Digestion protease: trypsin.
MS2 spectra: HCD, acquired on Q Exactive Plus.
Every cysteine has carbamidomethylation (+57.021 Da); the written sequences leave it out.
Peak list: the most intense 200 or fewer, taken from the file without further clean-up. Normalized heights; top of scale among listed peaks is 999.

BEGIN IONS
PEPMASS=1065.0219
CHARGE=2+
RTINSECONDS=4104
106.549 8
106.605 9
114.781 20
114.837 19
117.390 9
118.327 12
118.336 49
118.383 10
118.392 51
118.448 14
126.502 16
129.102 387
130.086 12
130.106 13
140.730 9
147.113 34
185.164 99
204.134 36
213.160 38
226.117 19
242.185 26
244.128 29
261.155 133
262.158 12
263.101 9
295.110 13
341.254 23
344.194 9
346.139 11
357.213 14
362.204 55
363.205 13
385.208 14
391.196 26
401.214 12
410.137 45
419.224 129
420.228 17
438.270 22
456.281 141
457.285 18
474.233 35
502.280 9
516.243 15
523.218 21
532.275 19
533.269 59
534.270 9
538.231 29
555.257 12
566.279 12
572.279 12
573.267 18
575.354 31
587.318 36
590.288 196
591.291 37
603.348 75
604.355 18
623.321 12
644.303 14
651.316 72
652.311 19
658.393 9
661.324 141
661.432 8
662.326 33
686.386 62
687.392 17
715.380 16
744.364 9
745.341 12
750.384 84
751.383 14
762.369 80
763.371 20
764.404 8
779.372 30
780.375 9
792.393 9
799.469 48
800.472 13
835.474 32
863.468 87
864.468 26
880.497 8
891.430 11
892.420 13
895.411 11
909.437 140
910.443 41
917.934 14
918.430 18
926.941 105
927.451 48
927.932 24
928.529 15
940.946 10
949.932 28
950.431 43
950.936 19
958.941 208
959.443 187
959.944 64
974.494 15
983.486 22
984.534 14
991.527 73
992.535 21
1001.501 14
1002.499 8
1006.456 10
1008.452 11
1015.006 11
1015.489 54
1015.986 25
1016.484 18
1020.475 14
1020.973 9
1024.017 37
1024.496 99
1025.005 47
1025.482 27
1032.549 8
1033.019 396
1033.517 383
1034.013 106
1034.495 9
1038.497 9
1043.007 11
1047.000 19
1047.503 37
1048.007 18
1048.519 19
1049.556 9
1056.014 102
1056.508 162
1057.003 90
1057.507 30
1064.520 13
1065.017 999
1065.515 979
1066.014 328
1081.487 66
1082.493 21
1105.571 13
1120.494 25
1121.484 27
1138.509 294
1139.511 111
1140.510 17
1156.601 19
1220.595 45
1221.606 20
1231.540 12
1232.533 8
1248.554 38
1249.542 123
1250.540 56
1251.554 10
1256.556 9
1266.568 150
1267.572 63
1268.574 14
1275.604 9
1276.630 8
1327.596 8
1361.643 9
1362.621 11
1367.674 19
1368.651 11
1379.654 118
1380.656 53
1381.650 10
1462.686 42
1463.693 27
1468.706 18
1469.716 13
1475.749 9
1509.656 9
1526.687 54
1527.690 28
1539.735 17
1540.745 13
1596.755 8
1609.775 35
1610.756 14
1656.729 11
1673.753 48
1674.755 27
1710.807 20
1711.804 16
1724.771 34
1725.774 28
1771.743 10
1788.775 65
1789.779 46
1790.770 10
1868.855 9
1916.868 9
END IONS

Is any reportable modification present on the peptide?
Yes, report oxidation on M6.

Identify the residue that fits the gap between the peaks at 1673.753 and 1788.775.
A residue mass of 115.027, that of aspartate (D), matches the observed gap of 115.022.

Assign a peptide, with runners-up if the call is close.
VIKDFM(+15.99)IQGGDFTAGNGTGGK
Confidence: very strong, 99%
Alternatives: nothing close

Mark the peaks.
147.113	y1
204.134	y2
261.155	y3
362.204	y4
419.224	y5
533.269	y6
590.288	y7
661.324	y8
762.369	y9
909.437	y10
1081.487	y12
1138.509	y13
1266.568	y14
1379.654	y15
1526.687	y16
1673.753	y17
1788.775	y18
1916.868	y19
958.941	y19^2
1015.489	y20^2
213.160	b2
341.254	b3
456.281	b4
603.348	b5
750.384	b6
863.468	b7
991.527	b8
1105.571	b10
1220.595	b11
1367.674	b12
1468.706	b13
1539.735	b14
1596.755	b15
1710.807	b16
129.102	y1-H2O
130.086	y1-NH3
244.128	y3-NH3
344.194	y4-H2O
401.214	y5-H2O
516.243	y6-NH3
572.279	y7-H2O
573.267	y7-NH3
644.303	y8-NH3
744.364	y9-H2O
745.341	y9-NH3
891.430	y10-H2O
892.420	y10-NH3
1006.456	y11-H2O
1120.494	y13-H2O
1121.484	y13-NH3
1248.554	y14-H2O
1249.542	y14-NH3
1361.643	y15-H2O
1362.621	y15-NH3
1462.686	y16-CH4SO
1509.656	y16-NH3
1656.729	y17-NH3
1771.743	y18-NH3
926.941	y19-CH4SO^2
949.932	y19-H2O^2
950.431	y19-NH3^2
983.486	y20-CH4SO^2
438.270	b4-H2O
686.386	b6-CH4SO
799.469	b7-CH4SO
974.494	b8-NH3
1156.601	b11-CH4SO
1475.749	b14-CH4SO
185.164	a2
575.354	a5
835.474	a7
1033.019	parent-CH4SO^2
1056.014	parent-H2O^2
1056.508	parent-NH3^2
1065.017	parent^2
242.185	IK internal
263.101	DF internal
295.110	FM(+15.99) internal
357.213	IKD internal
391.196	KDF internal
410.137	DFM(+15.99) internal
523.218	DFM(+15.99)I internal
538.231	KDFM(+15.99) internal
130.106	y1-H2O 13C
262.158	y3 13C
363.205	y4 13C
420.228	y5 13C
457.285	b4 13C
534.270	y6 13C
591.291	y7 13C
604.355	b5 13C
662.326	y8 13C
687.392	b6-CH4SO 13C
751.383	b6 13C
763.371	y9 13C
800.472	b7-CH4SO 13C
864.468	b7 13C
910.443	y10 13C
927.451	y19-CH4SO^2 13C
950.936	y19-NH3^2 13C
959.443	y19^2 13C
959.944	y19^2 13C2
992.535	b8 13C
1015.986	y20^2 13C
1016.484	y20^2 13C2
1033.517	parent-CH4SO^2 13C
1034.013	parent-CH4SO^2 13C2
1057.003	parent-NH3^2 13C
1057.507	parent-NH3^2 13C2
1065.515	parent^2 13C
1066.014	parent^2 13C2
1082.493	y12 13C
1139.511	y13 13C
1140.510	y13 13C2
1221.606	b11 13C
1250.540	y14-NH3 13C
1251.554	y14-NH3 13C2
1267.572	y14 13C
1268.574	y14 13C2
1380.656	y15 13C
1381.650	y15 13C2
1463.693	y16-CH4SO 13C
1469.716	b13 13C
1527.690	y16 13C
1540.745	b14 13C
1674.755	y17 13C
1711.804	b16 13C
1789.779	y18 13C
1790.770	y18 13C2

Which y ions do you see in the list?
y1, y2, y3, y4, y5, y6, y7, y8, y9, y10, y12, y13, y14, y15, y16, y17, y18, y19 and y20.